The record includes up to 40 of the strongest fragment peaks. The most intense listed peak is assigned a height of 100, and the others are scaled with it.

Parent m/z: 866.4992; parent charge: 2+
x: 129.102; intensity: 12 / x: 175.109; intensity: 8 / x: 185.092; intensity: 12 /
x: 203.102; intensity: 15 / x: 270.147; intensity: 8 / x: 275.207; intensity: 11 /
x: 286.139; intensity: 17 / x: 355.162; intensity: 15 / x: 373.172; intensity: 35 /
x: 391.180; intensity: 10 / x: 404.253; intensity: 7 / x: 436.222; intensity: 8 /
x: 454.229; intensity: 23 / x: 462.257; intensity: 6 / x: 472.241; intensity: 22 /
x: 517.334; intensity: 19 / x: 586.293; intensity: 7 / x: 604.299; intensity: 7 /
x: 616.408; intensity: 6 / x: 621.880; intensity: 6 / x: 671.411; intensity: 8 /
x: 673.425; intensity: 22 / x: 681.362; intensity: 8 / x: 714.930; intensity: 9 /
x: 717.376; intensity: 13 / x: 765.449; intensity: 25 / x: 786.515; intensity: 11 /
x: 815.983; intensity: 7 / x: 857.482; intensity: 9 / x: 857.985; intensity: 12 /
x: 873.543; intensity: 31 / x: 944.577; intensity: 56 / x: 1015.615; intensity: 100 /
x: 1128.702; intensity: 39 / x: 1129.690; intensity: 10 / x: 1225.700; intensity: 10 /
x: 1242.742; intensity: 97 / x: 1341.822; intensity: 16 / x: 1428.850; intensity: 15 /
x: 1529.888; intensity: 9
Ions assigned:
| m/z | ion |
|---|---|
| 275.207 | y2 +KK |
| 404.253 | y3 +E |
| 517.334 | y4 +L |
| 616.408 | y5 +V |
| 673.425 | y6 +G |
| 786.515 | y7 +L |
| 873.543 | y8 +S |
| 944.577 | y9 +A |
| 1015.615 | y10 +A |
| 1128.702 | y11 +L |
| 1242.742 | y12 +N |
| 621.880 | y12++ |
| 1341.822 | y13 +V |
| 671.411 | y13++ |
| 1428.850 | y14 +S |
| 714.930 | y14++ |
| 1529.888 | y15 +T |
| 765.449 | y15++ |
| 815.983 | y16++ +T |
| 203.102 | b2 +TT |
| 391.180 | b4 +TS |
| 604.299 | b6 +VN |
| 717.376 | b7 +L |
| 129.102 | y1-H2O |
| 1225.700 | y12-NH3 |
| 185.092 | b2-H2O |
| 286.139 | b3-H2O |
| 373.172 | b4-H2O |
| 472.241 | b5-H2O |
| 586.293 | b6-H2O |
| 175.109 | a2 |
| 857.482 | precursor-H2O++ |
| 857.985 | precursor-NH3++ |
Proposed peptides: {"TTTSVNLAASLGVLEKK": "near certain, 99%"}
Chemical formula: C75H134N20O26; Precursor mass error: +3.5 ppm; Bonds covered: 15 of 16; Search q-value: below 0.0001; Taxon: Cellulophaga lytica; Order not fixed by the main ion series: none

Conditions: The study covers Cellulophaga lytica and Pseudosulfitobacter pseudonitzschiae. Sample details: material: cells from agar colonies; medium: RMAR agar (1.2% agar). Enzyme used for proteolysis: trypsin. Acquired on Orbitrap Exploris 480 with HCD.